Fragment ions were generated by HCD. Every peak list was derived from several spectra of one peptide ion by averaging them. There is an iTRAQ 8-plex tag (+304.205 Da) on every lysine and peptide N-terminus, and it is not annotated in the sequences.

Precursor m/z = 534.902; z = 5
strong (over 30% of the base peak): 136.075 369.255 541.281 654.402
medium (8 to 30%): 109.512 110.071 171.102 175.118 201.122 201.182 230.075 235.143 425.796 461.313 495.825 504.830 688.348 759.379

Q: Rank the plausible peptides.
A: KLASLADLYVNDAFGTAHR, probability 0.99

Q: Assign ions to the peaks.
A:
ion	m/z
imm H	110.071
imm Y	136.075
y1	175.118
int. SL	201.122
int. ND	230.075
b1²⁺	369.255
b2²⁺	425.796
b3²⁺	461.313
b4-H2O²⁺	495.825
b4²⁺	504.830
y5	541.281
b7²⁺	654.402
y6	688.348
y7	759.379

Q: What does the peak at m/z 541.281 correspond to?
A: The peak at m/z 541.281 belongs to y5, i.e. the last 5 residues (GTAHR), charge 1+.